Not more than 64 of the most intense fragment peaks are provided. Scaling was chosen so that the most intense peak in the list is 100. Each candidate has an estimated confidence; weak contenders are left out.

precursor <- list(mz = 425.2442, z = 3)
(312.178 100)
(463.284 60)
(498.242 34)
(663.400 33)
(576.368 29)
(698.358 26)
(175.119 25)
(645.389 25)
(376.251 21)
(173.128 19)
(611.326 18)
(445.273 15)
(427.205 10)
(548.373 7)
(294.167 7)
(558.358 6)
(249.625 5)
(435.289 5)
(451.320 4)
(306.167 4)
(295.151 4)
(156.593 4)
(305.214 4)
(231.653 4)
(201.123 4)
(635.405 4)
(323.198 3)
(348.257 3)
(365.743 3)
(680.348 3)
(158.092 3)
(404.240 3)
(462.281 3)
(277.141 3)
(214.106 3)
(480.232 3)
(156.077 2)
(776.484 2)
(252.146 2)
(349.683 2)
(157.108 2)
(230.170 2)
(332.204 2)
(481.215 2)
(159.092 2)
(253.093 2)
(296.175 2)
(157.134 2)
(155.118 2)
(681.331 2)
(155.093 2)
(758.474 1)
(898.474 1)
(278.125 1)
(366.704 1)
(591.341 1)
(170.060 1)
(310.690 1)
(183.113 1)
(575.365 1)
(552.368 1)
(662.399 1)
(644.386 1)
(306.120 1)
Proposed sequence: [+304.2071]-ASLSLADHR
Reliability: 99%
Could also be: -
Modifications: a TMTpro tag on the N-terminus
Molecular formula: C48[13C]7H93N15[15N]2O17
Error: -0.2 ppm
Backbone bonds with an ion: 8 of 8
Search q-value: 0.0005
Source protein: Nck-associated protein 1 (Nckap1, P28660)
Protein positions: 502-510
Precursor neutral mass: 1272.711 Da
Fragment ions: 312.178 y2 | 463.284 b2 | 498.242 y4 | 663.400 b4 | 576.368 b3 | 698.358 y6 | 175.119 y1 | 645.389 b4-H2O | 376.251 b1 | 173.128 SL-CO internal | 611.326 y5 | 445.273 b2-H2O | 427.205 y3 | 548.373 a3 | 294.167 y2-H2O | 558.358 b3-H2O | 249.625 y4^2 | 435.289 a2 | 306.167 y5^2 | 295.151 y2-NH3 | 156.593 y2^2 | 305.214 tag ion | 201.123 SL internal | 635.405 a4 | 348.257 a1 | 680.348 y6-H2O | 158.092 y1-NH3 | 214.106 y3^2 | 480.232 y4-H2O | 776.484 b5 | 349.683 y6^2 | 157.108 y1-H2O | 481.215 y4-NH3 | 253.093 DH internal | 681.331 y6-NH3 | 758.474 b5-H2O | 898.474 y8 | 183.113 SL-H2O internal

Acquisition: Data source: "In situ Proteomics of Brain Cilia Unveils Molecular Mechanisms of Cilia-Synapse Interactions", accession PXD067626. The sample was obtained from Mus musculus. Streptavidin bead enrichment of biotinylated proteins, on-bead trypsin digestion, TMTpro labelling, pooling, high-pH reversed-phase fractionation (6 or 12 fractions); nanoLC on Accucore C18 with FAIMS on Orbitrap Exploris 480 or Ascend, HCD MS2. Digestion enzyme: trypsin. Precursor fragmentation: HCD.